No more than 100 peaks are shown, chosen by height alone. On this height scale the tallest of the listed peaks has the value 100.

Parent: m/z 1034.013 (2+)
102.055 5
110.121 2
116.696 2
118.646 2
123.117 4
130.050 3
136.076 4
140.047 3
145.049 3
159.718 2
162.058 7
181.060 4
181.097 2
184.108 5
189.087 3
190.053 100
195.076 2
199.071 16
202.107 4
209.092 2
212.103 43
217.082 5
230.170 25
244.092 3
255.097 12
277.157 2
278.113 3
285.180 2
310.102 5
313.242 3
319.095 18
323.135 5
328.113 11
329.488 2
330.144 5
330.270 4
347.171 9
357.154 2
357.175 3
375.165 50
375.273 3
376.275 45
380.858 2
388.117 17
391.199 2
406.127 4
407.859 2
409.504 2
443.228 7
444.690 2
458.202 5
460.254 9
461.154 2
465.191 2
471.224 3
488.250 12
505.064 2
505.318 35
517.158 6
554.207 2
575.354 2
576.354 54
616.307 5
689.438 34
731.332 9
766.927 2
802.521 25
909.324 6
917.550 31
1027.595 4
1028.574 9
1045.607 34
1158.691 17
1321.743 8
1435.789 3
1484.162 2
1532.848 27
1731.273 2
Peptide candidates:
1. [Acetyl]-M[Oxidation]ESEPNYLQDLLAEK[TMT6plex] - 99%
Modifications: acetylation on the N-terminus, oxidation on M1 and a TMT 6/10/11-plex tag on K15
Monoisotopic mass: 2066.0081 Da
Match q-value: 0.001
Species: Nematostella vectensis
Order not fixed by the main ion series: none
Identified fragments: immonium E 102.055, immonium Y 136.076, a1 162.058, int(PN-CO) 184.108, int(ES-CO) 189.087, b1 190.053, int(ES-H2O) 199.071, int(PN) 212.103, int(ES) 217.082, tag ion 230.170, int(QD) 244.092, b2-CH4SO 255.097, int(YL) 277.157, int(NY) 278.113, b2 319.095, int(LQD) 357.175, int(PNY) 375.165, y1 376.275, b3-H2O 388.117, int(NYL) 391.199, b3 406.127, int(PNYL) 488.250, y2 505.318, b4-H2O 517.158, y3 576.354, int(PNYLQ) 616.307, y4 689.438, int(PNYLQD) 731.332, y11 2+ 766.927, y5 802.521, b7 909.324, y6 917.550, y7-H2O 1027.595, y7-NH3 1028.574, y7 1045.607, y8 1158.691, y9 1321.743, y10 1435.789, y11 1532.848

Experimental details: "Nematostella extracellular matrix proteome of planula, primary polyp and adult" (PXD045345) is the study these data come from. The material is from Nematostella vectensis. Sample conditions: material: decellularized mesoglea (extracellular matrix). For digestion, trypsin was used. The instrument was Q Exactive.